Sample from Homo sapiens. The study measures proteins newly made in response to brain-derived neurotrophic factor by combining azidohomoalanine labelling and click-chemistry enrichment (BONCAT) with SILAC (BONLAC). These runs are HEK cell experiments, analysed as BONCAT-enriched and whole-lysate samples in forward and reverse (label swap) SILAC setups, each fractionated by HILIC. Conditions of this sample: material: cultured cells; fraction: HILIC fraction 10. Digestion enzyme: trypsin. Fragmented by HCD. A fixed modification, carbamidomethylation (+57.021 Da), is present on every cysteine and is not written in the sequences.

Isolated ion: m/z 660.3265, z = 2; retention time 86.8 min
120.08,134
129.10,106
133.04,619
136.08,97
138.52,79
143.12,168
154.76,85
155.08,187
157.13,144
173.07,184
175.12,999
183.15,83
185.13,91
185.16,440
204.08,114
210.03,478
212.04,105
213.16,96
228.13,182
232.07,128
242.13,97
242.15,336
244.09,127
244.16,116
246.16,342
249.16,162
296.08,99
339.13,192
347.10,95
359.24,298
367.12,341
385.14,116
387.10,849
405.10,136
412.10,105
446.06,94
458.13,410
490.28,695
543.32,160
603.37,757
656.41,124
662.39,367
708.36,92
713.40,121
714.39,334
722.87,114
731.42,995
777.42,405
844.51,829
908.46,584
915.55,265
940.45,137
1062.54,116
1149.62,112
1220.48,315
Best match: EDCALQLMLAR [high, 99%]
Molecular formula: C54H94N16O18S2 | Monoisotopic mass: 1318.6373 Da | Mass error: +0.8 ppm | Cleavages seen: 8 of 10 | Protein: Pericentrin (PCNT, O95613) | Protein positions: 858-868 | Taxon: Homo sapiens | Observed mass: 1318.638 Da | Stretches of unproven order: E1-C3
Marked peaks:
133.04  imm. C(cam)
157.13  internal-AL-CO
175.12  y(1)
185.13  internal-AL
204.08  internal-CA-CO
232.07  internal-CA
242.15  internal-LQ
246.16  y(2)
359.24  y(3)
387.10  b(3)-H2O
405.10  b(3)
458.13  b(4)-H2O
490.28  y(4)
603.37  y(5)
714.39  y(6)-NH3
731.42  y(6)
844.51  y(7)
915.55  y(8)